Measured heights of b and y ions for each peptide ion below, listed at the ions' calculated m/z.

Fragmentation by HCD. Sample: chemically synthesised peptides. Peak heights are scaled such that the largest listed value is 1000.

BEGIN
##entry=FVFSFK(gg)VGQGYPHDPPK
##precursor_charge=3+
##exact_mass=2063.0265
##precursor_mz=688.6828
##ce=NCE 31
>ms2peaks
- 147.113 | 40 "y1"
- 244.166 | 140 "y2"
- 247.144 | 330 "b2"
- 341.218 | 1000 "y3"
- 345.682 | 30 "y6²⁺"
- 394.213 | 40 "b3"
- 456.245 | 30 "y4"
- 481.245 | 20 "b4"
- 548.265 | 30 "y10²⁺"
- 593.304 | 20 "y5"
- 597.799 | 10 "y11²⁺"
- 606.314 | 10 "b10²⁺"
- 690.357 | 250 "y6"
- 718.868 | 70 "y12²⁺"
- 792.402 | 60 "y13²⁺"
- 835.918 | 70 "y14²⁺"
- 853.420 | 40 "y7"
- 862.415 | 30 "b14²⁺"
- 870.451 | 20 "b6"
- 909.452 | 180 "y15²⁺"
- 910.442 | 170 "y8"
- 958.986 | 10 "y16²⁺"
- 969.519 | 20 "b7"
- 1038.500 | 20 "y9"
- 1095.522 | 170 "y10"
- 1194.590 | 100 "y11"
END

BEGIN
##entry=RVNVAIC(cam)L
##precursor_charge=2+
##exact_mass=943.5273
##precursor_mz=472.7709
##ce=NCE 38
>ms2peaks
- 132.102 | 210 "y1"
- 256.177 | 20 "b2"
- 270.666 | 30 "b5²⁺"
- 292.133 | 330 "y2"
- 370.220 | 120 "b3"
- 469.288 | 410 "b4"
- 540.325 | 1000 "b5"
- 653.409 | 450 "b6"
- 813.440 | 50 "b7"
END

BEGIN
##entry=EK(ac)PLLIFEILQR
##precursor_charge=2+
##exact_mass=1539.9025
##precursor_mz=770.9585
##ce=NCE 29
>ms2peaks
- 175.119 | 50 "y1"
- 300.155 | 310 "b2"
- 303.178 | 30 "y2"
- 397.208 | 20 "b3"
- 416.262 | 50 "y3"
- 510.292 | 30 "b4"
- 529.346 | 60 "y4"
- 621.384 | 230 "y10²⁺"
- 623.376 | 30 "b5"
- 658.388 | 100 "y5"
- 706.437 | 20 "y11²⁺"
- 736.460 | 20 "b6"
- 805.457 | 380 "y6"
- 918.541 | 370 "y7"
- 1031.625 | 260 "y8"
- 1144.709 | 60 "y9"
- 1241.762 | 1000 "y10"
END

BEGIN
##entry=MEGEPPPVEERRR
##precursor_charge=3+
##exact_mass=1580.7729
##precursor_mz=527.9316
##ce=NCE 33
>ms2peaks
- 175.119 | 120 "y1"
- 261.090 | 210 "b2"
- 308.686 | 10 "y4²⁺"
- 318.112 | 110 "b3"
- 447.154 | 40 "b4"
- 471.267 | 40 "y7²⁺"
- 487.321 | 20 "y3"
- 519.794 | 130 "y8²⁺"
- 568.320 | 1000 "y9²⁺"
- 632.841 | 20 "y10²⁺"
- 661.352 | 510 "y11²⁺"
- 725.873 | 150 "y12²⁺"
END

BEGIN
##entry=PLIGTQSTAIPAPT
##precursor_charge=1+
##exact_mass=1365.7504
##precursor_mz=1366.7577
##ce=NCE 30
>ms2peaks
- 211.144 | 200 "b2"
- 217.118 | 230 "y2"
- 324.228 | 190 "b3"
- 381.250 | 90 "b4"
- 385.208 | 160 "y4"
- 482.297 | 210 "b5"
- 498.292 | 60 "y5"
- 610.356 | 340 "b6"
- 697.388 | 210 "b7"
- 798.436 | 210 "b8"
- 869.473 | 1000 "b9"
- 982.557 | 630 "b10"
- 1079.609 | 50 "b11"
- 1150.647 | 60 "b12"
END

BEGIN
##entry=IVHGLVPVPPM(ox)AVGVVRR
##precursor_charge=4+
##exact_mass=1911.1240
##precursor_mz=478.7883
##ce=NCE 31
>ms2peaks
- 175.119 | 130 "y1"
- 334.196 | 110 "y9³⁺"
- 350.219 | 50 "b3"
- 358.726 | 330 "b7²⁺"
- 366.546 | 650 "y10³⁺"
- 378.746 | 40 "y7²⁺"
- 407.240 | 180 "b4"
- 452.263 | 40 "y8²⁺"
- 500.790 | 430 "y9²⁺"
- 520.324 | 240 "b5"
- 549.316 | 1000 "y10²⁺"
- 586.378 | 30 "y5"
- 598.850 | 30 "y11²⁺"
- 619.393 | 580 "b6"
- 647.377 | 80 "y12²⁺"
- 685.447 | 20 "y6"
- 716.445 | 50 "b7"
- 756.484 | 20 "y7"
- 815.514 | 110 "b8"
END

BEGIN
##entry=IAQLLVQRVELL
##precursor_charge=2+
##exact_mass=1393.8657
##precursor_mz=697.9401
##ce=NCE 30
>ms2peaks
- 132.102 | 100 "y1"
- 185.128 | 290 "b2"
- 245.186 | 250 "y2"
- 313.187 | 1000 "b3"
- 374.229 | 40 "y3"
- 426.271 | 390 "b4"
- 461.795 | 140 "b8²⁺"
- 539.355 | 160 "b5"
- 575.851 | 150 "b10²⁺"
- 605.880 | 20 "y10²⁺"
- 629.398 | 190 "y5"
- 638.424 | 60 "b6"
- 757.457 | 440 "y6"
- 856.525 | 830 "y7"
- 922.583 | 90 "b8"
- 969.609 | 690 "y8"
- 1021.652 | 100 "b9"
- 1082.693 | 410 "y9"
- 1150.694 | 350 "b10"
- 1210.752 | 90 "y10"
- 1263.778 | 40 "b11"
END

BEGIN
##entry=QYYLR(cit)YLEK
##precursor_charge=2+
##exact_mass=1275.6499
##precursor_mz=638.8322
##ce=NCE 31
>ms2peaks
- 147.113 | 260 "y1"
- 276.155 | 320 "y2"
- 292.129 | 160 "b2"
- 389.239 | 250 "y3"
- 411.740 | 20 "y6²⁺"
- 455.193 | 120 "b3"
- 493.271 | 40 "y7²⁺"
- 552.303 | 1000 "y4"
- 568.277 | 20 "b4"
- 709.388 | 270 "y5"
- 822.472 | 250 "y6"
- 985.535 | 320 "y7"
- 1148.599 | 40 "y8"
END

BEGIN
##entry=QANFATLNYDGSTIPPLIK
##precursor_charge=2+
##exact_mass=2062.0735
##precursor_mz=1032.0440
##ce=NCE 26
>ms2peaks
- 147.113 | 20 "y1"
- 200.103 | 40 "b2"
- 260.197 | 40 "y2"
- 314.146 | 50 "b3"
- 461.214 | 50 "b4"
- 470.334 | 50 "y4"
- 532.251 | 60 "b5"
- 567.386 | 1000 "y5"
- 633.299 | 30 "b6"
- 680.471 | 30 "y6"
- 746.383 | 40 "b7"
- 781.518 | 20 "y7"
- 860.426 | 20 "b8"
- 868.550 | 10 "y8"
- 925.572 | 70 "y9"
- 1040.599 | 90 "y10"
- 1138.516 | 10 "b10"
- 1203.662 | 80 "y11"
- 1317.705 | 140 "y12"
- 1430.789 | 60 "y13"
- 1496.702 | 40 "b14"
- 1531.837 | 70 "y14"
- 1602.874 | 30 "y15"
END

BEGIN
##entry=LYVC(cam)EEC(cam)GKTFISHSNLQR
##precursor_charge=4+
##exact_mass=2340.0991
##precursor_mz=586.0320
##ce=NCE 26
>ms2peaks
- 175.119 | 20 "y1"
- 277.155 | 250 "b2"
- 376.223 | 20 "b3"
- 377.701 | 20 "y6²⁺"
- 421.217 | 30 "y7²⁺"
- 477.759 | 20 "y8²⁺"
- 516.596 | 10 "y13³⁺"
- 530.305 | 10 "y4"
- 559.611 | 20 "y14³⁺"
- 601.817 | 10 "y10²⁺"
- 602.625 | 50 "y15³⁺"
- 617.337 | 30 "y5"
- 655.968 | 490 "y16³⁺"
- 688.991 | 1000 "y17³⁺"
- 694.376 | 10 "y12²⁺"
- 743.346 | 230 "y18³⁺"
- 754.395 | 20 "y6"
- 774.391 | 30 "y13²⁺"
- 838.912 | 30 "y14²⁺"
- 841.427 | 20 "y7"
- 903.434 | 80 "y15²⁺"
- 983.449 | 40 "y16²⁺"
END

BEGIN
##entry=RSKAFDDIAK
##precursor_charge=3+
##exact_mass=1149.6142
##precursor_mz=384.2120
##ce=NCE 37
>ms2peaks
- 147.113 | 920 "y1"
- 186.621 | 10 "b3²⁺"
- 218.150 | 1000 "y2"
- 222.140 | 290 "b4²⁺"
- 244.140 | 410 "b2"
- 295.674 | 150 "b5²⁺"
- 331.234 | 240 "y3"
- 353.188 | 310 "b6²⁺"
- 372.235 | 750 "b3"
- 410.701 | 590 "b7²⁺"
- 443.272 | 490 "b4"
- 446.261 | 170 "y4"
- 454.248 | 40 "y8²⁺"
- 561.288 | 280 "y5"
- 590.341 | 320 "b5"
- 705.368 | 420 "b6"
- 708.356 | 80 "y6"
- 779.393 | 20 "y7"
- 820.395 | 860 "b7"
END

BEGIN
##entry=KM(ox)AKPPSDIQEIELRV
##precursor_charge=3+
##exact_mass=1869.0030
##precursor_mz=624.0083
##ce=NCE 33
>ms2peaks
- 118.086 | 59 "y1"
- 274.187 | 147 "y2"
- 276.138 | 103 "b2"
- 286.665 | 88 "b5²⁺"
- 315.203 | 44 "y5²⁺"
- 335.191 | 44 "b6²⁺"
- 347.175 | 176 "b3"
- 378.707 | 309 "b7²⁺"
- 387.271 | 662 "y3"
- 436.221 | 1000 "b8²⁺"
- 443.753 | 59 "y7²⁺"
- 475.270 | 206 "b4"
- 492.763 | 235 "b9²⁺"
- 516.314 | 573 "y4"
- 556.792 | 191 "b10²⁺"
- 572.323 | 44 "b5"
- 621.313 | 176 "b11²⁺"
- 629.398 | 720 "y5"
- 649.851 | 88 "y11²⁺"
- 677.855 | 29 "b12²⁺"
- 698.378 | 691 "y12²⁺"
- 742.377 | 29 "b13²⁺"
- 756.407 | 15 "b7"
- 758.441 | 1000 "y6"
- 762.425 | 44 "y13²⁺"
- 797.944 | 44 "y14²⁺"
- 871.461 | 176 "y15²⁺"
- 886.499 | 735 "y7"
- 984.518 | 73 "b9"
- 999.583 | 191 "y8"
- 1114.610 | 59 "y9"
- 1201.642 | 44 "y10"
- 1298.695 | 44 "y11"
- 1395.748 | 44 "y12"
END